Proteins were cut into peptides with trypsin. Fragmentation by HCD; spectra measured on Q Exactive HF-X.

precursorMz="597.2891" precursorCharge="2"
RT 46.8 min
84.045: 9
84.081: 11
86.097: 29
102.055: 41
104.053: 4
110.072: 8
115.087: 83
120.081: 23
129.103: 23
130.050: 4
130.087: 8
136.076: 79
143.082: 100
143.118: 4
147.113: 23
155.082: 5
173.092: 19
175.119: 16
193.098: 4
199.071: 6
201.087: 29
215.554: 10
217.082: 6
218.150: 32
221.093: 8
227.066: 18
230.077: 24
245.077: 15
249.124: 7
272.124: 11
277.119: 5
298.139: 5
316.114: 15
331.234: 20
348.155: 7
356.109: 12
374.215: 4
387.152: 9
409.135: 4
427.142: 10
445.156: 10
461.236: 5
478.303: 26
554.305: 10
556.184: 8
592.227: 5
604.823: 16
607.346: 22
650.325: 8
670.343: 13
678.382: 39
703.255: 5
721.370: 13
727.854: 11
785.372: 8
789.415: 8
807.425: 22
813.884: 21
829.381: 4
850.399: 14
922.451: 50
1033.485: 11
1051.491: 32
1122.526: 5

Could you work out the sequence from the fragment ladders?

The precursor sits at m/z 597.2891 with charge 2+, so the neutral mass is 1192.564 Da.

y ladder, starting at 19.018 for water plus a proton, read from the C-terminus:
y1 147.113: +128.095 = K
y2 218.150: +71.037 = A
y3 331.234: +113.084 = L/I
y4 478.303: +147.069 = F
y5 607.346: +129.043 = E
y6 678.382: +71.036 = A
y7 807.425: +129.043 = E
y8 922.451: +115.026 = D
y9 1051.491: +129.040 = E
y10 1122.526: +71.035 = A
Going from the last y ion to the whole peptide (MH+): 71.04 = A

b ions in order from the N-terminus, measured from a proton (1.007):
b2 143.082: +142.075 = perhaps A + A
b3 272.124: +129.042 = E
b4 387.152: +115.028 = D

The match is AAEDEAEFLAK (calculated mass 1192.561 Da). Note that the steps do not separate L from I.

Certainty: very high
What each peak is:
- immonium E-H2O, 84.045
- immonium K-NH3, 84.081
- immonium L/I, 86.097
- immonium E, 102.055
- a2, 115.087
- immonium F, 120.081
- y1-H2O, 129.103
- y1-NH3, 130.087
- b2, 143.082
- y1, 147.113
- int(AE-CO), 173.092
- int(AE), 201.087
- int(ED-CO), 217.082
- y2, 218.150
- int(ED-H2O), 227.066
- int(ED), 245.077
- int(EF-CO), 249.124
- b3, 272.124
- int(EF), 277.119
- int(AED), 316.114
- y3, 331.234
- int(AEF), 348.155
- b4, 387.152
- int(AEDE), 445.156
- int(AEFL), 461.236
- y4, 478.303
- y5, 607.346
- y6, 678.382
- y7-H2O, 789.415
- y7, 807.425
- y8, 922.451
- y9-H2O, 1033.485
- y9, 1051.491
- y10, 1122.526